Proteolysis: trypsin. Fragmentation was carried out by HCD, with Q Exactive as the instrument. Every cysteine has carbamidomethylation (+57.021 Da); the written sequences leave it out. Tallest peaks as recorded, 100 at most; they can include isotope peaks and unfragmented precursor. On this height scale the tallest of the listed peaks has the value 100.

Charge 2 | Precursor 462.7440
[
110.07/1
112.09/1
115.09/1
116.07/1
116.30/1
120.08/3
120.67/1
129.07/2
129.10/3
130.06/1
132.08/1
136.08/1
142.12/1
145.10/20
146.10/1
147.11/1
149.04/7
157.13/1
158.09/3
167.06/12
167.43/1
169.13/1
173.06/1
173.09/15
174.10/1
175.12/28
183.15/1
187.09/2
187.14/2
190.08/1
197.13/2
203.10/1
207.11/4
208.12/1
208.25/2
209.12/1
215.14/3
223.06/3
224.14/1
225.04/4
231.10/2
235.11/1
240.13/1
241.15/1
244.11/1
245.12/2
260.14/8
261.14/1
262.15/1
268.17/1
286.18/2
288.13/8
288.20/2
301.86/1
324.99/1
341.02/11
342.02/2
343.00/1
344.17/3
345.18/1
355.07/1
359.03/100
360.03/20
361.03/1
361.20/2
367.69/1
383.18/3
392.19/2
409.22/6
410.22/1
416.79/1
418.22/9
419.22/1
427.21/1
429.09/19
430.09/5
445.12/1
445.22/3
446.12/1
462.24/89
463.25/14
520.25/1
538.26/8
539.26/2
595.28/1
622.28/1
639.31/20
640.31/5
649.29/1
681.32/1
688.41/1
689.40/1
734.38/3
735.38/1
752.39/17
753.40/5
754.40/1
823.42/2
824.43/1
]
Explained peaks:
R-NH3 immonium 112.09
F immonium 120.08
a2 145.10
a2+i 146.10
y1-NH3 158.09
b2 173.09
b2+i 174.10
y1 175.12
y2-NH3 245.12
y2 262.15
b3-H2O 268.17
b3 286.18
y6-H2O(2+) 367.69
y3-NH3 392.19
y3 409.22
y3+i 410.22
y4-H2O 520.25
y4 538.26
y4+i 539.26
y5-NH3 622.28
y5 639.31
y5+i 640.31
y6-H2O 734.38
y6-H2O+i 735.38
y6 752.39
y6+i 753.40
y6+2i 754.40
Sequence: TALTEFSR, almost certain
PTMs: none
Molecular formula: C40H65N11O14
Monoisotopic mass: 923.4712 Da
Matched intensity: 28%
Measured neutral mass: 923.473 Da
Order not fixed by the main ion series: T1-A2